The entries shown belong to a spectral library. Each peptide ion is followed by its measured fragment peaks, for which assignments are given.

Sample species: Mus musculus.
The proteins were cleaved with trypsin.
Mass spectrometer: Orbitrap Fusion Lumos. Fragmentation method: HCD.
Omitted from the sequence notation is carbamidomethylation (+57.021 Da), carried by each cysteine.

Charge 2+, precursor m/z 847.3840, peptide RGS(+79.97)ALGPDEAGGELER
BEGIN PEAKS
1440.677 <2.7>
1439.687 <2.4> "y15-H3PO4"
1422.660 <2.7>
1421.661 <1.4> "b15-H3PO4"
1412.677 <3.4>
1394.670 <2.0>
1393.640 <1.5>
1383.668 <1.5>
1322.507 <1.4>
1314.635 <4.4> "y13 13C"
1313.632 <3.6> "y13"
1244.611 <1.5>
1242.563 <10.5>
1224.552 <3.7>
1197.555 <1.4>
1179.539 <3.5> "b13-H3PO4"
1130.518 <5.9> "y11 13C"
1129.509 <5.8> "y11"
1113.517 <10.5>
1095.497 <2.7>
1092.517 <1.3>
1086.523 <1.7>
1082.470 <1.3>
1073.499 <3.2> "y10 13C"
1072.488 <2.9> "y10"
1023.530 <2.4>
1006.496 <1.7>
984.474 <5.7>
978.501 <1.4>
915.453 <16.6>
897.442 <1.3>
889.453 <2.3>
865.421 <2.5> "b9-H3PO4"
860.411 <9.2> "y8"
842.393 <2.0> "y8-H2O"
838.870 <1.3> "parent-NH3++"
834.358 <1.4> "b8"
821.781 <1.6>
821.436 <1.5>
818.394 <1.8>
815.770 <8.1>
815.433 <6.0>
807.900 <21.1>
807.399 <10.7>
799.886 <2.8>
798.894 <100.0>
798.560 <1.4>
798.394 <41.9> "parent-H3PO4++"
789.887 <15.6>
789.388 <5.5>
763.386 <1.3>
754.357 <7.9>
736.370 <6.1> "b8-H3PO4"
731.368 <4.6> "y7"
727.349 <1.3>
726.355 <3.3>
719.340 <1.6>
706.838 <4.9>
697.833 <1.6>
689.356 <5.1>
683.312 <4.7>
682.334 <1.3>
660.330 <1.6> "y6"
622.278 <2.7>
613.279 <2.4>
612.779 <1.8>
565.250 <2.1> "b5"
560.314 <4.1>
548.254 <1.9>
537.257 <2.3> "a5"
524.295 <1.6> "b6-H3PO4"
492.743 <2.1>
471.292 <2.3>
439.277 <2.2>
431.272 <3.6>
417.246 <3.1> "y3"
400.226 <2.5>
371.193 <1.6>
355.236 <1.4>
354.188 <2.1> "b4-H3PO4"
327.240 <3.6>
300.153 <1.3> "int GEL"
283.151 <6.3> "b3-H3PO4"
269.123 <1.3>
246.157 <2.0>
244.092 <1.4> "int GGE"
243.132 <1.8>
242.150 <9.3> "int ALG"
234.145 <1.3>
226.120 <1.4>
214.129 <3.5> "b2"
204.086 <2.4>
185.128 <3.6>
178.232 <1.7>
175.119 <11.5> "y1"
171.113 <2.9>
157.133 <4.8>
157.108 <1.4> "y1-H2O"
145.049 <1.4>
143.117 <2.3>
END PEAKS
Estimated confidence: high

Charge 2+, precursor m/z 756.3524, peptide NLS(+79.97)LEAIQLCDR
BEGIN PEAKS
1186.584 <34.6> "y10-H3PO4"
1123.596 <31.9>
1117.563 <42.0> "y9"
1027.476 <25.9>
1005.474 <36.0>
1004.487 <62.3> "y8"
941.425 <24.5>
898.399 <20.3>
875.433 <86.2> "y7"
847.906 <24.6>
843.415 <26.1>
804.402 <43.1> "y6"
763.419 <22.5>
707.353 <49.7> "parent-H3PO4++"
691.322 <55.4> "y5"
674.307 <24.6>
658.303 <20.7>
619.294 <22.6>
563.256 <36.5> "y4"
457.369 <20.1>
311.173 <19.3>
304.344 <16.9>
297.156 <63.5> "b3-H3PO4"
296.124 <66.3>
294.148 <18.5>
283.178 <31.7>
280.127 <24.6>
262.169 <16.4>
250.118 <21.7>
243.135 <38.2>
229.023 <18.7>
228.134 <30.0> "b2"
227.103 <30.2>
215.138 <32.9>
201.124 <39.4>
201.086 <29.3>
200.139 <65.5> "a2"
199.107 <24.2>
199.072 <24.4>
197.129 <20.3>
185.092 <20.4>
183.150 <18.4>
181.097 <20.2>
178.233 <73.4>
175.119 <69.4> "y1"
173.877 <14.4>
173.128 <28.3>
173.092 <28.0>
171.114 <15.4>
169.097 <25.9>
147.112 <42.6>
141.101 <19.3>
136.076 <48.5>
130.086 <21.3>
129.102 <100.0>
128.553 <12.9>
END PEAKS
Estimated confidence: high